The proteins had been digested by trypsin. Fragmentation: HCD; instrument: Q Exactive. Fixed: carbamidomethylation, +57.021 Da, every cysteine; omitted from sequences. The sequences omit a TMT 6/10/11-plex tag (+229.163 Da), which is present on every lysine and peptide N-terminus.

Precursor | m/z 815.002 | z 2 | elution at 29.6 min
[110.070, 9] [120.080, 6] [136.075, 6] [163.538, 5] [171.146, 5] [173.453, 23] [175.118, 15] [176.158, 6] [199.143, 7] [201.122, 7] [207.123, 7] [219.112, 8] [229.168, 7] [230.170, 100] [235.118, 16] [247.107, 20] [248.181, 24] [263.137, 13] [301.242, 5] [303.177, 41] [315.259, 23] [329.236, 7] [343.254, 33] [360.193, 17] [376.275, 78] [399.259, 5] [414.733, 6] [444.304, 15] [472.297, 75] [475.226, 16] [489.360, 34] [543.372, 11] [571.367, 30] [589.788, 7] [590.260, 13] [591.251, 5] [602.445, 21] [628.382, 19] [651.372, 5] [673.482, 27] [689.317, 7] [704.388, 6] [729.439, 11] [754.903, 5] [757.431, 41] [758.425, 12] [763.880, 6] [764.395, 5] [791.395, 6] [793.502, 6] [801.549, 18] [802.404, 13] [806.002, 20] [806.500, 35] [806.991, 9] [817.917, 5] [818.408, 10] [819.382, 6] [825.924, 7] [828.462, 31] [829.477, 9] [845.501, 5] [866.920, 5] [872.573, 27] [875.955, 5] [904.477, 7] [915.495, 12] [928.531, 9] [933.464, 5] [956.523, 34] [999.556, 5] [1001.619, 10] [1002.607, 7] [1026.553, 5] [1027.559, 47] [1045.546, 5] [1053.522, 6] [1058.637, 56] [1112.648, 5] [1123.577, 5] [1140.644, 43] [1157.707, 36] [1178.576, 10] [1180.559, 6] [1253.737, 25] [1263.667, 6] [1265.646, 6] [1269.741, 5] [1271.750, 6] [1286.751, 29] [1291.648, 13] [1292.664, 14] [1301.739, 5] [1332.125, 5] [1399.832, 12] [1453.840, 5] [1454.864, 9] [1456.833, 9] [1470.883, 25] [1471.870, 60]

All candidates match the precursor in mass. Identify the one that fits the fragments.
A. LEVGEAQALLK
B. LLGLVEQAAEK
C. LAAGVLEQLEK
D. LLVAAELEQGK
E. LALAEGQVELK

Candidate A. Matched b and y ions stand at 20 for A, 5 for B, 4 for C, 4 for D and 6 for E.

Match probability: 0.99
Annotated peaks: 230.170 [intact tag] | 376.275 [y1] | 472.297 [b2] | 1058.637 [y8] | 1027.559 [b8] | 1140.644 [b9] | 757.431 [b5] | 1157.707 [y9] | 806.500 [parent-H2O²⁺ iso1] | 489.360 [y2] | 956.523 [b7] | 343.254 [b1] | 828.462 [b6] | 571.367 [b3] | 1286.751 [y10] | 673.482 [y4] | 872.573 [y6] | 1253.737 [b10] | 315.259 [a1] | 602.445 [y3] | 806.002 [parent-H2O²⁺] | 628.382 [b4] | 801.549 [y5] | 444.304 [a2] | 543.372 [a3] | 1001.619 [y7] | 928.531 [a7] | 1112.648 [a9]